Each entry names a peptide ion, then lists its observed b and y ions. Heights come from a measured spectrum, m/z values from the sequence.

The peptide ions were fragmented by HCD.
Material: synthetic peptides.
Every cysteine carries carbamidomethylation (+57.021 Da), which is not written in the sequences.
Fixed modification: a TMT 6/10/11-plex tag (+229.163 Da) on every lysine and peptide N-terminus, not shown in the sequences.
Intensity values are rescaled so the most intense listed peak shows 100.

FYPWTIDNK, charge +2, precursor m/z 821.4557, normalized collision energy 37
376.276 : 16 "y1"
377.239 : 100 "b1"
490.319 : 66 "y2"
540.302 : 70 "b2"
551.808 : 2 "y7++"
605.346 : 29 "y3"
633.340 : 2 "y8++"
637.355 : 4 "b3"
718.430 : 17 "y4"
819.477 : 26 "y5"
823.434 : 9 "b4"
924.482 : 10 "b5"
1005.557 : 11 "y6"
1037.566 : 4 "b6"
1102.609 : 54 "y7"
1152.593 : 12 "b7"
1265.673 : 13 "y8"

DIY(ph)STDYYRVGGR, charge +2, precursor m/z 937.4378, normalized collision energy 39
175.119 : 16 "y1"
232.140 : 6 "y2"
289.162 : 15 "y3"
345.197 : 100 "b1"
388.230 : 22 "y4"
435.733 : 7 "y7++"
458.281 : 33 "b2"
543.770 : 3 "y9++"
544.331 : 3 "y5"
587.286 : 3 "y10++"
701.311 : 15 "b3"
707.395 : 5 "y6"
708.801 : 3 "y11++"
743.826 : 5 "b9++"
765.343 : 17 "y12++"
788.343 : 5 "b4"
850.382 : 10 "b12++"
870.458 : 37 "y7"
1004.418 : 44 "b6"

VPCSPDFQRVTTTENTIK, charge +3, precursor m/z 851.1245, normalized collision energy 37
329.239 : 100 "b1"
376.276 : 36 "y1"
489.360 : 11 "y2"
586.322 : 3 "b3"
590.407 : 6 "y3"
658.835 : 3 "b9++"
673.354 : 8 "b4"
696.406 : 2 "y10++"
704.450 : 10 "y4"
760.436 : 1 "y11++"
833.493 : 6 "y5"
833.970 : 32 "y12++"
885.434 : 15 "b6"
924.462 : 1 "b14++"
934.541 : 4 "y6"
940.010 : 5 "y14++"
981.483 : 1 "b15++"
983.526 : 5 "y15++"
1032.007 : 2 "b16++"
1032.502 : 4 "b7"
1035.588 : 4 "y7"
1063.541 : 4 "y16++"
1088.549 : 1 "b17++"
1112.068 : 59 "y17++"
1136.636 : 5 "y8"
1160.561 : 1 "b8"
1235.704 : 3 "y9"

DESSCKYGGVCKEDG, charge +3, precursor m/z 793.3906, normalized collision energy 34
345.197 : 100 "b1"
474.240 : 48 "b2"
561.272 : 18 "b3"
583.300 : 40 "b6++"
648.304 : 12 "b4"
664.831 : 27 "b7++"
677.367 : 15 "y4"
693.342 : 23 "b8++"
721.853 : 25 "b9++"
771.387 : 32 "b10++"
785.919 : 13 "y10++"
808.334 : 10 "b5"
837.397 : 32 "y5"
851.402 : 17 "b11++"
865.934 : 13 "y11++"
909.450 : 8 "y12++"
952.966 : 27 "y13++"
993.487 : 22 "y7"
1017.487 : 27 "y14++"
1050.509 : 33 "y8"
1213.572 : 18 "y9"

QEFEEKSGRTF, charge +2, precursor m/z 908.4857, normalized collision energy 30
358.229 : 57 "b1"
423.235 : 7 "y3"
462.777 : 10 "y6++"
480.257 : 20 "y4"
487.271 : 65 "b2"
527.298 : 15 "y7++"
567.289 : 29 "y5"
634.340 : 27 "b3"
665.354 : 45 "y9++"
729.875 : 13 "y10++"
763.382 : 52 "b4"
775.422 : 100 "b9++"
825.946 : 40 "b10++"
892.425 : 46 "b5"
924.546 : 57 "y6"
1053.589 : 47 "y7"
1182.632 : 18 "y8"
1249.683 : 13 "b6"
1329.700 : 42 "y9"
1458.743 : 30 "y10"

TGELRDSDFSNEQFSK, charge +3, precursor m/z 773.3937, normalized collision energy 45
331.218 : 22 "b1"
376.276 : 51 "y1"
388.239 : 19 "b2"
393.737 : 10 "b5++"
451.251 : 14 "b6++"
463.308 : 70 "y2"
494.767 : 5 "b7++"
517.282 : 100 "b3"
552.280 : 55 "b8++"
610.376 : 43 "y3"
625.814 : 2 "b9++"
630.366 : 32 "b4"
669.330 : 5 "b10++"
709.344 : 1 "y10++"
726.352 : 12 "b11++"
738.435 : 12 "y4"
790.873 : 9 "b12++"
854.902 : 5 "b13++"
867.477 : 7 "y5"
901.494 : 7 "b6"
981.520 : 4 "y6"
988.526 : 3 "b7"
1068.552 : 8 "y7"
1103.553 : 20 "b8"
1215.621 : 5 "y8"
1337.653 : 2 "b10"
1417.680 : 2 "y10"
1451.696 : 3 "b11"
1580.739 : 3 "b12"

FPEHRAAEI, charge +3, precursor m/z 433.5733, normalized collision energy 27
132.102 : 17 "y1"
261.145 : 1 "y2"
348.693 : 5 "y6++"
370.700 : 3 "b4++"
377.239 : 14 "b1"
448.751 : 5 "b5++"
461.741 : 1 "y8++"
484.269 : 5 "b6++"
519.788 : 23 "b7++"
559.320 : 5 "y5"
584.309 : 100 "b8++"
603.334 : 10 "b3"
696.379 : 5 "y6"

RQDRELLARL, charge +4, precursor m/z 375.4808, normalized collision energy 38
132.102 : 4 "y1"
193.639 : 9 "b1++"
257.669 : 3 "b2++"
262.491 : 15 "b4+++"
288.203 : 7 "y2"
305.505 : 13 "b5+++"
315.182 : 51 "b3++"
343.200 : 10 "b6+++"
359.240 : 100 "y3"
380.894 : 8 "b7+++"
386.271 : 5 "b1"
393.233 : 2 "b4++"
404.573 : 8 "b8+++"
457.754 : 6 "b5++"
472.324 : 57 "y4"
493.293 : 7 "y8++"
514.296 : 6 "b6++"
557.322 : 6 "y9++"
570.838 : 5 "b7++"
585.408 : 8 "y5"
606.357 : 5 "b8++"
629.357 : 6 "b3"
714.451 : 4 "y6"

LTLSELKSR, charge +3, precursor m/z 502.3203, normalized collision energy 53
175.119 : 93 "y1"
262.151 : 24 "y2"
310.208 : 5 "y3++"
343.254 : 100 "b1"
366.750 : 7 "y4++"
444.302 : 87 "b2"
474.787 : 2 "y6++"
557.386 : 28 "b3"
581.853 : 1 "y8++"
619.409 : 2 "y3"
644.418 : 19 "b4"
732.493 : 3 "y4"
773.461 : 15 "b5"
861.536 : 2 "y5"
886.545 : 3 "b6"
948.568 : 6 "y6"
1061.652 : 2 "y7"
1162.699 : 2 "y8"